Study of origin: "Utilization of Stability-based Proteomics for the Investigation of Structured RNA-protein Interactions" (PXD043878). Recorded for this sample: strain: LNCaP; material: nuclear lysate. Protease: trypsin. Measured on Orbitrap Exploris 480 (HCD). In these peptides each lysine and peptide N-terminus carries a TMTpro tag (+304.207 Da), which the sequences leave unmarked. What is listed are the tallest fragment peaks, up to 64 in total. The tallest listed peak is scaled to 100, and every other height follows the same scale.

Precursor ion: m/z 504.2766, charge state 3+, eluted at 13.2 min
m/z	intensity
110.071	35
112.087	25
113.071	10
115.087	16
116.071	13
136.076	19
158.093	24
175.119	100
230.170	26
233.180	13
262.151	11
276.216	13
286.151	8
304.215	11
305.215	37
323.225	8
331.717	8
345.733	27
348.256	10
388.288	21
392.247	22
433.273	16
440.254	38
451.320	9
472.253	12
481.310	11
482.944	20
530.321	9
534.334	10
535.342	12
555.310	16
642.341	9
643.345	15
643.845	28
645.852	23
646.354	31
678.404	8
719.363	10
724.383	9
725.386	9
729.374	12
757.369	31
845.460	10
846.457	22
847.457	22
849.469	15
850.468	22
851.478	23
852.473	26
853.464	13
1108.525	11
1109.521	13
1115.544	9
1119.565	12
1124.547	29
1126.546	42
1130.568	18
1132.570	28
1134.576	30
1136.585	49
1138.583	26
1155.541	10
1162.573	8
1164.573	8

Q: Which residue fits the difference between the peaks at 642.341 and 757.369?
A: The gap amounts to 115.028; the matching residue is aspartate (D) at residue mass 115.027.

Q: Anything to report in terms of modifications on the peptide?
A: Yes, it has oxidation on M5.

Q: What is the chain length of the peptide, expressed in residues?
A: Its length is 7 residues.

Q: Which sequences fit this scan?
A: SYSDM[Oxidation]KR
Confidence: confident

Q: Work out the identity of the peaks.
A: y1 175.119 | whole tag 305.215 | b4 757.369 | immonium R-NH3 112.087 | y1-NH3 158.093 | y4-H2O 851.478 | b1 392.247 | prec-CH4SO³⁺ 482.944 | immonium Y 136.076 | b2 555.310 | a4 729.374 | y2²⁺ 304.215 | b3 642.341

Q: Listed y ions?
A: y1 and y2.

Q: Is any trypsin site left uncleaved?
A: Yes: after K6 (1 in all).

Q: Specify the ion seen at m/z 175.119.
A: The peak at m/z 175.119 is y1: the last residue (R), charge 1+.